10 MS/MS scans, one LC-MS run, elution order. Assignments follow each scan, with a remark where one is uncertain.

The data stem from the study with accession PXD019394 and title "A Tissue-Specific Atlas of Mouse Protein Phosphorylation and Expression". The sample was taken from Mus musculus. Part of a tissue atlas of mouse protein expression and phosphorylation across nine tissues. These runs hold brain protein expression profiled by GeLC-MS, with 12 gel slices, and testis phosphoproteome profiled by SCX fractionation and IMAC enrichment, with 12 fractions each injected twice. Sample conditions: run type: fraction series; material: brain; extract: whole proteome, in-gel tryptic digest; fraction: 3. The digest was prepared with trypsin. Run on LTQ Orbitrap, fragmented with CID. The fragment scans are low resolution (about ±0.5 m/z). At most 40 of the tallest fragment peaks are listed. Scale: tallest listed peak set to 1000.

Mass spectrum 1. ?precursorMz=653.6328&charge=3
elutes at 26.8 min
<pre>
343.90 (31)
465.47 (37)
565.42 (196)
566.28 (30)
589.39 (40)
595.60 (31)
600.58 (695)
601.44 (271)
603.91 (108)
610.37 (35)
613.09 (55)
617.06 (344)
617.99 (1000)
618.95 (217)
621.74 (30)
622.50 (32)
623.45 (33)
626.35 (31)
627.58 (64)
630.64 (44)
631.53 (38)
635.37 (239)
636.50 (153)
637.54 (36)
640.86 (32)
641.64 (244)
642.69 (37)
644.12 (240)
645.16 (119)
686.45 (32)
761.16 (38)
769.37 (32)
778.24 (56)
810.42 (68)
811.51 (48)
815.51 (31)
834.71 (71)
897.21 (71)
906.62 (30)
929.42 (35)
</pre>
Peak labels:
m/z 686.45: y6+
m/z 815.51: y7+ +E
m/z 929.42: y8+ +N
m/z 465.47: y8++
m/z 565.42: y10++ +SL
m/z 810.42: b7-H2O+
Candidate peptides:
1. EC[Carbamidomethyl]LGRPDSLNEHEGSEK as its M+2 isotope (99%)
Explained intensity: 8% | Backbone bonds with an ion: 4 of 16 | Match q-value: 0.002 | Protein match: RB1-inducible coiled-coil protein 1 (Rb1cc1, Q9ESK9) | Residues: 215-231

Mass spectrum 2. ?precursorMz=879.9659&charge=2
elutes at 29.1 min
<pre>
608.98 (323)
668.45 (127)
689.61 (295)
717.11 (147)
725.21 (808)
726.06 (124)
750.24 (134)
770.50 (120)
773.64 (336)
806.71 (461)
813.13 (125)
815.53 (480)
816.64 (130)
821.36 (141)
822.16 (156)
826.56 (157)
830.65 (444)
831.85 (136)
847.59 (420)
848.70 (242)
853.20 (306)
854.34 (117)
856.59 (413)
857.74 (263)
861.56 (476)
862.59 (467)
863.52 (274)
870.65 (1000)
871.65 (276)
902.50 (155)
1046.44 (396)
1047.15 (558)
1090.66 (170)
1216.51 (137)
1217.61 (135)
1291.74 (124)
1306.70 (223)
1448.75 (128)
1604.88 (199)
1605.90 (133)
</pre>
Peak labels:
m/z 668.45: y6+
m/z 902.50: y8+ +PH
m/z 1216.51: y11+ +TGR
m/z 608.98: y11++
m/z 717.11: y13++ +TD
m/z 773.64: y14++ +I
m/z 856.59: b8+
m/z 1090.66: b10+ +PH
m/z 1306.70: b12+ +SE
m/z 689.61: b13++ +A
m/z 1448.75: b14+ +A
m/z 725.21: b14++
m/z 806.71: b15++ +Y
m/z 870.65: p-H2O++
m/z 857.74: b8+ isotope
Candidate peptides:
1. IVITDTGRPHSEAAYK as its M+1 isotope (99%)
Explained intensity: 44% | Backbone bonds with an ion: 9 of 15 | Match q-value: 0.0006 | Protein match: Contactin-associated protein-like 4 (Cntnap4, Q99P47) | Residues: 766-781

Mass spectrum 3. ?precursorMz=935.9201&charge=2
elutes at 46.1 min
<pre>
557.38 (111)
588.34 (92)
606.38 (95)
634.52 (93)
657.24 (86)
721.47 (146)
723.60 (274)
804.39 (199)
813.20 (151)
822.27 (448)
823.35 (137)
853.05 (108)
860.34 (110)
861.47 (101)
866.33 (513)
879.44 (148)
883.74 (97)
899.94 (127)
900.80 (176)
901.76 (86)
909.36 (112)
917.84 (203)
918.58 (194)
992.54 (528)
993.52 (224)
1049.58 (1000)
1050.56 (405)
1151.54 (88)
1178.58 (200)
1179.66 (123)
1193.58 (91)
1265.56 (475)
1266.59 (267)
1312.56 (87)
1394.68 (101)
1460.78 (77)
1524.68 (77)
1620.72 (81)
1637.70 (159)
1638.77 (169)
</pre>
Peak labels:
m/z 634.52: y6+
m/z 721.47: y7+ +S
m/z 992.54: y9+ +PC[Propionamide]
m/z 1049.58: y10+ +G
m/z 1178.58: y11+ +E
m/z 1265.56: y12+ +S
m/z 1394.68: y13+ +E
m/z 606.38: b5+
m/z 879.44: b8+ +SEG
m/z 1524.68: b14+
m/z 1637.70: b15+ +L
m/z 588.34: b5-H2O+
m/z 804.39: b7-H2O+
m/z 822.27: b7+ or y15++
m/z 993.52: y9+ isotope
m/z 1050.56: y10+ isotope
m/z 1179.66: y11+ isotope
m/z 1266.59: y12+ isotope
m/z 1638.77: b15+ isotope
Candidate peptides:
1. LDFTESEGPC[Propionamide]SSEALSK (70%)

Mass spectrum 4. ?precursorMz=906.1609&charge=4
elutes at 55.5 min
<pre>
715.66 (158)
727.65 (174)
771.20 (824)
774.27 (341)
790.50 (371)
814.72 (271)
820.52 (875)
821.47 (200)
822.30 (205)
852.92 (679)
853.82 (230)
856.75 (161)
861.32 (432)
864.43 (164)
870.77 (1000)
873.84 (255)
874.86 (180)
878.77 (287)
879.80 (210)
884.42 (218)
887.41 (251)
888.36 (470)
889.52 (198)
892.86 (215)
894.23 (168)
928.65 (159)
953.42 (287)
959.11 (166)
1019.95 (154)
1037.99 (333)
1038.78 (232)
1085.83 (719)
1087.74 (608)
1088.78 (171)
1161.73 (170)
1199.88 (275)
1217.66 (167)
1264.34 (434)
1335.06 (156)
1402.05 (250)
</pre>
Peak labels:
m/z 790.50: y6+
m/z 953.42: y7+ +Y
m/z 959.11: y17++
m/z 1037.99: y19++ +GT
m/z 1087.74: y20++ +V
m/z 1402.05: y26++
m/z 820.52: b7+
m/z 1085.83: b10+ +PPA
m/z 821.47: b7+ isotope
Candidate peptides:
1. HQVVQDLPPAN[Deamidated]TFVGTGDTTSTGSEQYSDYSYR (40%)
2. HQVVQDLPPANTFVGTGDTTSTGSEQYSDYSYR as its M+1 isotope (15%)
3. HQ[Deamidated]VVQDLPPANTFVGTGDTTSTGSEQYSDYSYR (10%)
4. HQVVQ[Deamidated]DLPPANTFVGTGDTTSTGSEQYSDYSYR (10%)

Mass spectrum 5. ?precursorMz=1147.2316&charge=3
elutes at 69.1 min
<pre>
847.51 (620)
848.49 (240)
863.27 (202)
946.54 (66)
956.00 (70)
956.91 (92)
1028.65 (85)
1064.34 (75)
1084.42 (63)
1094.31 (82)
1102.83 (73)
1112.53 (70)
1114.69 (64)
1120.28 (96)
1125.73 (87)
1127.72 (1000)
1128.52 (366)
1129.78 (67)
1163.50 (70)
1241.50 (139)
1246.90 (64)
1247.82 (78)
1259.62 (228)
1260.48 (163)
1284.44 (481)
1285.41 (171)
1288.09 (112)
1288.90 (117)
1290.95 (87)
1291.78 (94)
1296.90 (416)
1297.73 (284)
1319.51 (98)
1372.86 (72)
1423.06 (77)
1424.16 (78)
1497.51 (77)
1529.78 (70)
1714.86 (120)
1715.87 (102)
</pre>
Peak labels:
m/z 847.51: y7+
m/z 946.54: y8+ +V
m/z 863.27: y15++
m/z 956.00: y17++ +GK
m/z 1084.42: y19++ +QE
m/z 1241.50: y22++ +SLN
m/z 1290.95: y23++ +V
m/z 1372.86: y24++ +Y
m/z 1423.06: y25++ +T
m/z 1529.78: b14+
m/z 1714.86: b16+ +GK
m/z 1028.65: b19++ +PM[Oxidation]P
m/z 1247.82: b23++
m/z 1296.90: b24++ +V
m/z 1288.09: b24-H2O++
m/z 848.49: y7+ isotope
m/z 1715.87: b16+ isotope
Candidate peptides:
1. AASAFFTYVSLNQEGKPM[Oxidation]PVPQ[Deamidated]LVPETEDEK (40%)
2. AASAFFTYVSLNQEGKPM[Oxidation]PVPQLVPETEDEK as its M+1 isotope (25%)
3. AASAFFTYVSLN[Deamidated]QEGKPM[Oxidation]PVPQLVPETEDEK (10%)
4. AASAFFTYVSLNQ[Deamidated]EGKPM[Oxidation]PVPQLVPETEDEK (5%)

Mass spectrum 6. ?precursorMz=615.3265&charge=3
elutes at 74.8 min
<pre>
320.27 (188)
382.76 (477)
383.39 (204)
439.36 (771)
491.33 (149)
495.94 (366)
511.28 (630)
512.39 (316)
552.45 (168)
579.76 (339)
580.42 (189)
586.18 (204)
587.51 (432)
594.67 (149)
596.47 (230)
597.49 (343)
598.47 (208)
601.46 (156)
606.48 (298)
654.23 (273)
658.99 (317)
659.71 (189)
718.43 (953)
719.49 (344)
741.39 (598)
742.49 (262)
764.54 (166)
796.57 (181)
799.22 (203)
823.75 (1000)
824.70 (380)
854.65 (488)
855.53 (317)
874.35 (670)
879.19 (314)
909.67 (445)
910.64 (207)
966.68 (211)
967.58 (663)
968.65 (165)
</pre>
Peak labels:
m/z 491.33: y4+
m/z 654.23: y5+ +Y
m/z 741.39: y6+ +S
m/z 854.65: y7+ +L
m/z 967.58: y8+ +L
m/z 658.99: y11++ +VHL
m/z 823.75: y14++ +AEE
m/z 874.35: y15++ +T
m/z 764.54: b7+
m/z 382.76: b7++
m/z 439.36: b8++ +L
m/z 495.94: b9++ +L
m/z 552.45: b10++ +L
m/z 742.49: y6+ isotope
m/z 855.53: y7+ isotope
m/z 968.65: y8+ isotope
Candidate peptides:
1. PTAEEVHLLLSYLC[Carbamidomethyl]AK (99%)
Explained intensity: 48% | Backbone bonds with an ion: 9 of 15 | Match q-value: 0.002 | Protein match: Serine/threonine-protein kinase LMTK1 (Aatk, Q80YE4) | Residues: 387-402

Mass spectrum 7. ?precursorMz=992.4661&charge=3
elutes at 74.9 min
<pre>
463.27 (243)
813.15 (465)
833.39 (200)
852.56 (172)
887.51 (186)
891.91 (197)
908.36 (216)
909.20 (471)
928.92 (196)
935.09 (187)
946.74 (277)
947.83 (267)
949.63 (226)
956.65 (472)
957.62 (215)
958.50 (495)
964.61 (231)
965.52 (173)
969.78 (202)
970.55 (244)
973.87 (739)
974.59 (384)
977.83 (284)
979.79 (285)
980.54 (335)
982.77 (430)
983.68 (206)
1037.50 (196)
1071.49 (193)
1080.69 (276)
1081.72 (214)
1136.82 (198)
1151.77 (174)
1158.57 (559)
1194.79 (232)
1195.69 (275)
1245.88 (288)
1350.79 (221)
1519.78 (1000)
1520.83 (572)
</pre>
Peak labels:
m/z 958.50: y8+
m/z 1158.57: y10+ +SL
m/z 813.15: y14++
m/z 935.09: y16++ +ED
m/z 833.39: b7+
m/z 946.74: b8+ +L
m/z 1350.79: b11+ +C[Carbamidomethyl]ED
m/z 852.56: b14++ +PQQ
m/z 909.20: b15++ +L
m/z 1071.49: y9+ or y18++
Candidate peptides:
1. KLELADYLC[Carbamidomethyl]EDPQQLSLEDTFSTMK as its M+1 isotope (50%)
2. KLELADYLC[Carbamidomethyl]EDPQ[Deamidated]QLSLEDTFSTMK (20%)
3. KLELADYLC[Carbamidomethyl]EDPQQ[Deamidated]LSLEDTFSTMK (20%)
Protein match: Inverted formin-2 (Inf2, Q0GNC1) | Residues: 923-947

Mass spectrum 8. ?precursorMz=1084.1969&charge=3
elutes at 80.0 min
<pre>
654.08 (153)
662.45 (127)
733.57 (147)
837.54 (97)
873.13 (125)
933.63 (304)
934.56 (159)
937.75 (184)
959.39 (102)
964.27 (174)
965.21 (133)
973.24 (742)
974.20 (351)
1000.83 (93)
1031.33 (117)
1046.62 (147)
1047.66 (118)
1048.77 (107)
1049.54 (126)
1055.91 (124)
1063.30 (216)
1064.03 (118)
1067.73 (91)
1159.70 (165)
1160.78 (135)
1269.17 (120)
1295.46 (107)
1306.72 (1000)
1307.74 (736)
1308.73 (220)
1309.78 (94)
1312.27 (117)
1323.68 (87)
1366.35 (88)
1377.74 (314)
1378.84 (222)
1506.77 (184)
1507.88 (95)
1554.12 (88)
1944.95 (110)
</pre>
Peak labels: none made
Candidate peptides: no peptide assigned

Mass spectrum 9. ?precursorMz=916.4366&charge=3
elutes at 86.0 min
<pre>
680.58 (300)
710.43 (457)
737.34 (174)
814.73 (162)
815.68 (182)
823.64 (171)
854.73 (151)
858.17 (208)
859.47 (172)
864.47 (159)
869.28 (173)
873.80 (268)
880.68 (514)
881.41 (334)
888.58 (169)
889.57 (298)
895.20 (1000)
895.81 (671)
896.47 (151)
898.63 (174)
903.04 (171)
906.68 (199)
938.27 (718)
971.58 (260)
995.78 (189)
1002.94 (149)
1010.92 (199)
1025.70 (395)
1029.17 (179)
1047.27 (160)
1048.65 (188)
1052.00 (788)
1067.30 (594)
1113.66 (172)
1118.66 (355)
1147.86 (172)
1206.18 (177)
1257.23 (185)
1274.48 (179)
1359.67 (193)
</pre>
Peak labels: none made
Candidate peptides: unidentified

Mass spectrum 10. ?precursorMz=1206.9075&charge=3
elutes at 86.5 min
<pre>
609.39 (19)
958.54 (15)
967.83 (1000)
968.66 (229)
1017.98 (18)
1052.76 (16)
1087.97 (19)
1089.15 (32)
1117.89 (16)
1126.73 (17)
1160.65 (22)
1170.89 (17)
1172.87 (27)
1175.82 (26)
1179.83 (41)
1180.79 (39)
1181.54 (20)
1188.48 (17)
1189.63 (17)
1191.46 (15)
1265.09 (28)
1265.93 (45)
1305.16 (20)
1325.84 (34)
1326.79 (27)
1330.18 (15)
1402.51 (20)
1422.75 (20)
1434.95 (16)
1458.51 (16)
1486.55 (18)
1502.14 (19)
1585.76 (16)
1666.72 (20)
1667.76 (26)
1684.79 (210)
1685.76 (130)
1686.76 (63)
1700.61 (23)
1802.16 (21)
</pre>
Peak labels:
m/z 1325.84: y11+
m/z 967.83: y16++
m/z 1265.09: y22++
m/z 1585.76: b16+
m/z 1684.79: b17+ +V
m/z 1667.76: b17-NH3+
m/z 1326.79: y11+ isotope
m/z 1685.76: b17+ isotope
Candidate peptides:
1. DEQDGASADAEPWAAAVPPEWVPIIQQDIQSQR as its M+1 isotope (30%)
2. DEQDGASADAEPWAAAVPPEWVPIIQ[Deamidated]QDIQSQR (15%)
3. DEQDGASADAEPWAAAVPPEWVPIIQQ[Deamidated]DIQSQR (15%)
4. DEQDGASADAEPWAAAVPPEWVPIIQQDIQ[Deamidated]SQR (15%)